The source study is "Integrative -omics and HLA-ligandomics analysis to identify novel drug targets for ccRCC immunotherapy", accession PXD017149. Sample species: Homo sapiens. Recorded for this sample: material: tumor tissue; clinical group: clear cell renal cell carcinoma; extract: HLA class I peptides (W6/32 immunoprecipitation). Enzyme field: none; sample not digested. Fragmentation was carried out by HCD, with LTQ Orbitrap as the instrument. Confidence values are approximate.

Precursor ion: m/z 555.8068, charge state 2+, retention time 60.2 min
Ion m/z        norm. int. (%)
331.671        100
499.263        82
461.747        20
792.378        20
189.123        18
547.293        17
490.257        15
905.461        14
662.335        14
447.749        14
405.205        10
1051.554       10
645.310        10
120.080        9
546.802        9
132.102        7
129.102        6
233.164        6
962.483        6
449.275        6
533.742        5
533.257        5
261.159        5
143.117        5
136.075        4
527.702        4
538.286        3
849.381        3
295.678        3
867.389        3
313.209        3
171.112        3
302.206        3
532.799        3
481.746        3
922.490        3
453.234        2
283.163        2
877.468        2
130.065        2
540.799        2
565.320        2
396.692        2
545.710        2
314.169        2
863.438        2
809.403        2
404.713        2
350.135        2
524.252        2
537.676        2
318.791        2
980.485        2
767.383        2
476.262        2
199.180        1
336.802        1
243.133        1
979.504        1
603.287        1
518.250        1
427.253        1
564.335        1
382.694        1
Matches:
1. RRFSDFLGL	99%
Modifications: none
Molecular formula: C51H79N15O13
Calculated mass: 1109.5982 Da
Precursor error: +0.8 ppm
Matched intensity: 62%
Bond coverage: 5 of 8
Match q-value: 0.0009
Order taken from the database: F3-D5
Labelled peaks: 120.080 -> immonium F, 132.102 -> y1, 171.112 -> y2-H2O, 189.123 -> y2, 233.164 -> int(FL-CO), 261.159 -> int(FL), 302.206 -> y3, 313.209 -> b2, 331.671 -> b5^2, 350.135 -> int(FSD), 396.692 -> b6-NH3^2, 405.205 -> b6^2, 449.275 -> y4, 453.234 -> b7-NH3^2, 461.747 -> b7^2, 481.746 -> b8-NH3^2, 490.257 -> b8^2, 546.802 -> prec-H2O^2, 547.293 -> prec-NH3^2, 645.310 -> b5-NH3, 662.335 -> b5, 792.378 -> b6-NH3, 809.403 -> b6, 905.461 -> b7-NH3, 922.490 -> b7, 962.483 -> b8-NH3, 979.504 -> b8